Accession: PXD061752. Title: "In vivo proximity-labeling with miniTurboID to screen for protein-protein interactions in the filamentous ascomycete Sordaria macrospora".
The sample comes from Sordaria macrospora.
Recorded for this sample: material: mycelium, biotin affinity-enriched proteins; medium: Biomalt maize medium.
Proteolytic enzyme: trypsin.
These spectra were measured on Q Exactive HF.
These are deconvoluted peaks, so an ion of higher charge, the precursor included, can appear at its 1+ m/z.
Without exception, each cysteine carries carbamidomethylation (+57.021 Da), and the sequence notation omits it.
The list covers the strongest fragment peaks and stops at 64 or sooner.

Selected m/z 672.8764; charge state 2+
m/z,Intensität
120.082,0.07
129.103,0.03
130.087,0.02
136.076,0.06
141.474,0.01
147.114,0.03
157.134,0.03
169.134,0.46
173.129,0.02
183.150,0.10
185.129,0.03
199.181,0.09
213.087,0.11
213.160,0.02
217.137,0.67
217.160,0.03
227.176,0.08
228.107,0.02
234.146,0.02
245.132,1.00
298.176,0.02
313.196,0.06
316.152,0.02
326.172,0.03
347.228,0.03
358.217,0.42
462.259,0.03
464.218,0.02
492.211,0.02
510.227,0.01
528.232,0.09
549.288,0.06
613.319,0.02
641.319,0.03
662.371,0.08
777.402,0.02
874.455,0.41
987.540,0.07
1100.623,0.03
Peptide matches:
- LMLLPDISDLSK (confidence 99%)
Modifications: none; Elemental formula: C60H105N13O19S; Monoisotopic mass: 1343.7370 Da; Explained intensity: 77%; Backbone bonds with an ion: 10 of 11; Protein match: Dipeptidyl-peptidase V (SMACR_04565, A0A8S9A5Q7); Position in protein: 338-349; Species: Sordaria macrospora; Precursor neutral mass: 1343.738 Da; Residues the ladder does not order: L1-M2
Marked peaks: 129.103 -> y1-H2O, 130.087 -> y1-NH3, 147.114 -> y1, 199.181 -> internal LL-CO, 213.087 -> internal PD, 217.137 -> a2, 227.176 -> internal LL, 234.146 -> y2, 245.132 -> b2, 316.152 -> internal DIS, 326.172 -> internal LPD, 347.228 -> y3, 358.217 -> b3, 462.259 -> y4, 528.232 -> internal PDISD, 549.288 -> y5, 641.319 -> internal PDISDL, 662.371 -> y6, 777.402 -> y7, 874.455 -> y8, 987.540 -> y9, 1100.623 -> y10